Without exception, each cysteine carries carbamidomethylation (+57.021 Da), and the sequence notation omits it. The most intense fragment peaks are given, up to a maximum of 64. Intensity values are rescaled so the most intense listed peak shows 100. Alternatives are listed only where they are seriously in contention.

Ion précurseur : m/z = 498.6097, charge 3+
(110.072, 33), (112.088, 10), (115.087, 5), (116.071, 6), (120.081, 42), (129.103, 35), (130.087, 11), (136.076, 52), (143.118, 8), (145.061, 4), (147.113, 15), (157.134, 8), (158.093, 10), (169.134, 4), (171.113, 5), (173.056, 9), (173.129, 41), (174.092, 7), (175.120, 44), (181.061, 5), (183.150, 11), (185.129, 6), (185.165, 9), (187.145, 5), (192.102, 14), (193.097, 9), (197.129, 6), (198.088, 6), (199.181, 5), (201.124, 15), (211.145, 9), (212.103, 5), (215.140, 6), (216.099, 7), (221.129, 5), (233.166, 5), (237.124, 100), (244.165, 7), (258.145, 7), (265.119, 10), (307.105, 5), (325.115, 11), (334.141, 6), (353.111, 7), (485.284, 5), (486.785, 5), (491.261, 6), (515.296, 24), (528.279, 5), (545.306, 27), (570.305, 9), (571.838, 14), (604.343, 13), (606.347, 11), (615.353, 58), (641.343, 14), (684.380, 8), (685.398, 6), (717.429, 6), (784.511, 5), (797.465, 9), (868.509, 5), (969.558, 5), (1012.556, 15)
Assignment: TYSLGSALRPSVSR
Confidence: very likely
Formula: C64H108N20O21
Calculated monoisotopic mass: 1492.7998 Da
Precursor error: +5.0 ppm
Intensity explained: 59%
From protein: Vimentin (Vim, B5A9S3)
Position in protein: 35-48
Taxon: Cavia porcellus
Order taken from the database: T1-Y2, S6-R9, P10-S13
Interpreted peaks: {"175.120": "y1", "545.306": "y5", "486.785": "y9++", "515.296": "y10++", "571.838": "y11++", "615.353": "y12++", "265.119": "b2", "158.093": "y1-NH3", "528.279": "y5-NH3", "684.380": "y6-NH3", "797.465": "y7-NH3", "868.509": "y8-NH3", "1012.556": "y10-NH3", "606.347": "y12-H2O++", "334.141": "b3-H2O", "237.124": "a2", "143.118": "internal LG-CO", "145.061": "internal GS", "157.134": "internal AL-CO", "171.113": "internal LG", "173.129": "internal SL-CO", "185.129": "internal AL", "198.088": "internal GSA-H2O", "201.124": "internal SL", "216.099": "internal GSA", "258.145": "internal SLG", "112.088": "imm(R-NH3)", "136.076": "imm(Y)"}

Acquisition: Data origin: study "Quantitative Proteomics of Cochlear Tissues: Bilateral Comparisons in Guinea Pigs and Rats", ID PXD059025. The study covers Rattus norvegicus and Cavia porcellus. Peptides were produced with trypsin as the protease. These are HCD spectra acquired on Q Exactive.